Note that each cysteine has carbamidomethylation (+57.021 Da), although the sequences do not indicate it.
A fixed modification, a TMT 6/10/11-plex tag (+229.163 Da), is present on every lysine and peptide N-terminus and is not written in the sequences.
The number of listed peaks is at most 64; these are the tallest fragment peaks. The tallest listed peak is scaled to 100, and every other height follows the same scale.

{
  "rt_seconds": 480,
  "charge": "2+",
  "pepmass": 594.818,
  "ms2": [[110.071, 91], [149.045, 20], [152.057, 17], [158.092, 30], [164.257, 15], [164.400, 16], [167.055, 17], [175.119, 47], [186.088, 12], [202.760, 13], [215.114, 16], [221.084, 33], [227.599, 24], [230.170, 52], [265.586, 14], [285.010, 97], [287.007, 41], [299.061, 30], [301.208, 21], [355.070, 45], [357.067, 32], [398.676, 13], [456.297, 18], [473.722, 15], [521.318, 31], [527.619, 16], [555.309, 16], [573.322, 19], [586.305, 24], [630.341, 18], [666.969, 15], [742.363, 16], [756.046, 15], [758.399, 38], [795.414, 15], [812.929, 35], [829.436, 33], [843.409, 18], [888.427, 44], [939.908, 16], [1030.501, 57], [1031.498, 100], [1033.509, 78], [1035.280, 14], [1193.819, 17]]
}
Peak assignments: 175.119 y1; 888.427 y9; 301.208 b1; 573.322 b4; 630.341 b5; 758.399 b6; 829.436 b7; 158.092 y1-NH3; 215.114 y2-NH3; 555.309 b4-H2O; 586.305 precursor-NH3^2; 230.170 cleaved tag
Top hit: AGSQGQAQGR (confidence 0.99)
Modifications: only the fixed ones | Monoisotopic mass: 1187.6210 Da | Matched intensity: 26% | Backbone bonds with an ion: 6 of 9 | Order not fixed by the main ion series: G2-Q4, Q8-G9

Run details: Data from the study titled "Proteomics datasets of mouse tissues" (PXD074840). Species of origin: Mus musculus. Recorded for this sample: strain: C57BL/6N; sex: male and female mixed in TMT set. Cleaved with trypsin. Acquisition: HCD on Orbitrap Exploris 240.